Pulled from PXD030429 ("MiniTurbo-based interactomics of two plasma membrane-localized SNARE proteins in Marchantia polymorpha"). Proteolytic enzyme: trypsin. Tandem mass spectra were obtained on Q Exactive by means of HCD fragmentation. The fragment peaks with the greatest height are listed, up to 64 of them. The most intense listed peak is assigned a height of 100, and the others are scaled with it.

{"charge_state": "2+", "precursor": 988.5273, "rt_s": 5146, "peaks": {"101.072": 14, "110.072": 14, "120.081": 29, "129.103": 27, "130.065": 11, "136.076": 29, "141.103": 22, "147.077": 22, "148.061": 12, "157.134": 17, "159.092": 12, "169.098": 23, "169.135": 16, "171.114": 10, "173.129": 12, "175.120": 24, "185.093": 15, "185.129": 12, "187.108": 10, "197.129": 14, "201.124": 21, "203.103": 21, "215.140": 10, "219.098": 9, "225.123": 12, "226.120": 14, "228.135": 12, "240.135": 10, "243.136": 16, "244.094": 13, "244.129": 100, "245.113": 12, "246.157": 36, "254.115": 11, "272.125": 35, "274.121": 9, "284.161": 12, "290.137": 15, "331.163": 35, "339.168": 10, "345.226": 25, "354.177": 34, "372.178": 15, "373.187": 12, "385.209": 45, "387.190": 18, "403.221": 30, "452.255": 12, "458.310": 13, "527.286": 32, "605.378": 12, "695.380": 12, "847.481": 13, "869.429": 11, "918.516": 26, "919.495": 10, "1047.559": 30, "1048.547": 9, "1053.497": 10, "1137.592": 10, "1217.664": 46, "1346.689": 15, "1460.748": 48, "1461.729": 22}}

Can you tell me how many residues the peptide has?
The peptide is 18 residues long.

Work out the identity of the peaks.
175.120 y1 +R, 246.157 y2 +A, 345.226 y3 +V, 458.310 y4 +L, 605.378 y5 +F, 847.481 y7 +NQ, 918.516 y8 +A, 1047.559 y9 +E, 1217.664 y11 +GL, 1460.748 y13 +NE, 203.103 b2 +TT, 290.137 b3 +S, 403.221 b4 +L, 185.093 b2-H2O, 272.125 b3-H2O, 385.209 b4-H2O, 101.072 immonium Q, 120.081 immonium F

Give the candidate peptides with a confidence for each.
TTSLINEGLEANQFLVAR
Probability correct: 99%

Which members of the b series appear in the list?
b2, b3 and b4.

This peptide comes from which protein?
Kinesin motor domain-containing protein (AXG93_4413s1040, A0A176W369), residues 850 to 867.